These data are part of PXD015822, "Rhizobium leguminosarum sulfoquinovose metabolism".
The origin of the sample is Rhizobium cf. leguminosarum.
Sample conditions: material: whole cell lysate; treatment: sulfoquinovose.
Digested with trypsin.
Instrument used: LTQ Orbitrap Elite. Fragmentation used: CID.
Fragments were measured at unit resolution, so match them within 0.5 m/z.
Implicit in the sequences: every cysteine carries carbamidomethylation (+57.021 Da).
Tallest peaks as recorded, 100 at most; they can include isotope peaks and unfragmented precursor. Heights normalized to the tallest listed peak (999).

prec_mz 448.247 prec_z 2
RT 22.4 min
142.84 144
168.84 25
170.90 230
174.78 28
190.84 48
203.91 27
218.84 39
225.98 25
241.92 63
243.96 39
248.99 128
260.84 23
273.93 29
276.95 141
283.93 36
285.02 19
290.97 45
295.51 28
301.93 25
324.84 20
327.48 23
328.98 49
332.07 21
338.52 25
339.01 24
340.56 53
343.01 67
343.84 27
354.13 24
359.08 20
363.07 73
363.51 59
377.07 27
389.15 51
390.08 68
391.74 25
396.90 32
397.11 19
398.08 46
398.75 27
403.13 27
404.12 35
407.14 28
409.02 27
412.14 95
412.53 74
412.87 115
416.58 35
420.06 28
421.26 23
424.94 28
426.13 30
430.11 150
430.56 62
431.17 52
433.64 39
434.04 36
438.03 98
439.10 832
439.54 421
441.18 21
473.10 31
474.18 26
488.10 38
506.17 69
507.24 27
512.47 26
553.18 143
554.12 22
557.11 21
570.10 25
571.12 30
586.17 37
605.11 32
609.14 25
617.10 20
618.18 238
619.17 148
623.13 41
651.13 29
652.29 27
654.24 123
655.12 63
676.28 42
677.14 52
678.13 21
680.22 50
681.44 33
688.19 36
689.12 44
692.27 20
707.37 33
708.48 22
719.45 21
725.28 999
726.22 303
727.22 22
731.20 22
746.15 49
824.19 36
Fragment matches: b2 at 170.90; y5^2+ at 276.95; y3 at 290.97; b4 at 343.01; y4 at 390.08; y8^2+ at 412.87; precursor-H2O^2+ at 439.10; b5-H2O at 488.10; b5 at 506.17; b5 M+1 at 507.24; y5 at 553.18; y5 M+1 at 554.12; b6 at 605.11; y6 at 654.24; y6 M+1 at 655.12; b7 at 692.27; y7 at 725.28; y7 M+1 at 726.22
Best match: AVATYVSGK (prob. 0.99)
Matched intensity: 46%
Measured neutral mass: 894.479 Da